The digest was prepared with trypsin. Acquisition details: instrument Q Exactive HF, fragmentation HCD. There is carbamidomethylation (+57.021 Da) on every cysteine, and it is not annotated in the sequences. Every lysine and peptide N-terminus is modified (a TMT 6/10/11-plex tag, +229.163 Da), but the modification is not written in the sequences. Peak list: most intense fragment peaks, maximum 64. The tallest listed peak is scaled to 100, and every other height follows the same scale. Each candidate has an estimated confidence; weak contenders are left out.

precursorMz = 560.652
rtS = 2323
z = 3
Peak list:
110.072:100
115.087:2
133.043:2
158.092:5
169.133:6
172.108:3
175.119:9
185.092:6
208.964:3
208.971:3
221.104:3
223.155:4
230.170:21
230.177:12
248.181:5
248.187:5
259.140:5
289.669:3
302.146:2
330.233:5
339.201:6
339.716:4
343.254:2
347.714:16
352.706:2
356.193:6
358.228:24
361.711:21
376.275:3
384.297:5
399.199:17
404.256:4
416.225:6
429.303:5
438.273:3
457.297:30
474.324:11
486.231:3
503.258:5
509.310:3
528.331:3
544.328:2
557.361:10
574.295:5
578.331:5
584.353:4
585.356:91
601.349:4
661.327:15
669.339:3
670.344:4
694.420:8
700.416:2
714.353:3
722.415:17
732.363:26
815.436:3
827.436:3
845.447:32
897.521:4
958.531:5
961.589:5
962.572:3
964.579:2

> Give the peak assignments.
175.12: y1 | 416.23: y4 | 503.26: y5 | 574.30: y6 | 661.33: y7 | 732.36: y8 | 845.45: y9 | 958.53: y10 | 358.23: b1 | 457.30: b2 | 585.36: b3 | 722.42: b4 | 361.71: b4++ | 158.09: y1-NH3 | 302.15: y3-NH3 | 399.20: y4-NH3 | 486.23: y5-NH3 | 714.35: y8-H2O | 827.44: y9-H2O | 352.71: b4-H2O++ | 330.23: a1 | 429.30: a2 | 557.36: a3 | 694.42: a4 | 185.09: int. SP | 110.07: imm H | 230.17: whole tag

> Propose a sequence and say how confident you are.
QVQHILASASPSGR (0.99)

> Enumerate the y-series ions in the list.
y1, y4, y5, y6, y7, y8, y9 and y10.

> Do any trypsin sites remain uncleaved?
Count: 0.